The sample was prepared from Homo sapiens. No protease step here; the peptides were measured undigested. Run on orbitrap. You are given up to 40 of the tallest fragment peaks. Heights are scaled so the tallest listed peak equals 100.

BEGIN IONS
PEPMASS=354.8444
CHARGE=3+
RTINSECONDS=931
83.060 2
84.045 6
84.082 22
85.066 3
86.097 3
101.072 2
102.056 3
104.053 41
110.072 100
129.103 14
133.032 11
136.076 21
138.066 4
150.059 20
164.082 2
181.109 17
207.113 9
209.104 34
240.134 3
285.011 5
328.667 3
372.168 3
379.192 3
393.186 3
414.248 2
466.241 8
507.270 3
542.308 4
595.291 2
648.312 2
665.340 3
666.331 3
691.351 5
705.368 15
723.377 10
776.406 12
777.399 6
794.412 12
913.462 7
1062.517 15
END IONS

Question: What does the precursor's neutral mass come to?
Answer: With 1.00728 as the proton mass, (m/z − 1.00728) × 3 = 1061.511 Da.

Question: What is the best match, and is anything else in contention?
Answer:
  HAYQREKM | very strong, 99%

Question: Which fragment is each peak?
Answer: 84.045 immonium E-H2O, 84.082 immonium K-NH3, 101.072 immonium Q, 102.056 immonium E, 104.053 immonium M, 110.072 immonium H, 136.076 immonium Y, 150.059 y1+, 181.109 a2+, 209.104 b2+, 328.667 b5++, 372.168 b3+, 393.186 b6++, 414.248 int. REK, 542.308 int. QREK, 691.351 y5+, 913.462 b7+, 1062.517 p+

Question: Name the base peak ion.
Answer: The peak at m/z 110.072 is assigned to immonium H, which represents the immonium ion of histidine.

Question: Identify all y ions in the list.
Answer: y1 and y5.

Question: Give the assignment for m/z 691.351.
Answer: Identity of m/z 691.351: y5+ - the last 5 residues (QREKM), charge 1+.